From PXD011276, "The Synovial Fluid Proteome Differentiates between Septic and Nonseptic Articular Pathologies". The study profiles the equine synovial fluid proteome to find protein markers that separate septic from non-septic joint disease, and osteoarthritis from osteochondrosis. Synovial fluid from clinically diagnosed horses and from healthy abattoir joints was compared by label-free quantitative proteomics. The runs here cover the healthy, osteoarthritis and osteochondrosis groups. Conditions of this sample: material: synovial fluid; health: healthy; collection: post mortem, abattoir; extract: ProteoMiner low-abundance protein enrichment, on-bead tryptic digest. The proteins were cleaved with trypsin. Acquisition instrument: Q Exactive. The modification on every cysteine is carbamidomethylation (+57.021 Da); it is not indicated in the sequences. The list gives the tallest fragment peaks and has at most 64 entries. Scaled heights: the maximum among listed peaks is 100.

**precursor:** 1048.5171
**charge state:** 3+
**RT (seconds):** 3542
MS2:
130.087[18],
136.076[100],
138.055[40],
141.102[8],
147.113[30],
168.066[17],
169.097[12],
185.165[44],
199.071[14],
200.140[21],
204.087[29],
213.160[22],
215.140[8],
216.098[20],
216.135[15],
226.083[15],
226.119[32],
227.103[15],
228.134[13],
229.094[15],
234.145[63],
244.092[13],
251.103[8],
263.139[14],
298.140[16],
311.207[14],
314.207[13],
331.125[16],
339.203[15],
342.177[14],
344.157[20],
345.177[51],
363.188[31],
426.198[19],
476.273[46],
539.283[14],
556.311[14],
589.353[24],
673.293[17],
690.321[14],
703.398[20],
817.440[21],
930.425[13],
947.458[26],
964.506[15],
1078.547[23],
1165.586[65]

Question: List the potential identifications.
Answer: {"VITNQYNNPAGLYSSENISNFNNLLESK": "secure"}

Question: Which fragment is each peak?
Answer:
130.087,y1-17
136.076,immonium Y
141.102,int. PA-28
147.113,y1
169.097,int. PA
185.165,a2
200.140,int. NI-28
213.160,b2
215.140,int. IT
216.098,int. TN
216.135,y2-18
226.083,int. EN-18
226.119,int. PAG
228.134,int. NI
229.094,int. NN
234.145,y2
244.092,int. EN
251.103,int. YS
314.207,b3
331.125,int. SEN
339.203,int. PAGL
342.177,int. NNL
344.157,int. TNQ
345.177,y3-18
363.188,y3
476.273,y4
539.283,b5-17
556.311,b5
589.353,y5
703.398,y6
817.440,y7
930.425,b8-17
947.458,b8
964.506,y8
1078.547,y9
1165.586,y10

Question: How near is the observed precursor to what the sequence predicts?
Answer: The calculated value is m/z 1048.5142, and the resulting error is +2.8 ppm.

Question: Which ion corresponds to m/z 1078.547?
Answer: At m/z 1078.547: y9, corresponding to the last 9 residues (NFNNLLESK), charge 1+.

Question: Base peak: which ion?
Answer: Ion immonium Y is the peak at m/z 136.076: the immonium ion of tyrosine.

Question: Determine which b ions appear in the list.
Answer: b2, b3, b5 and b8.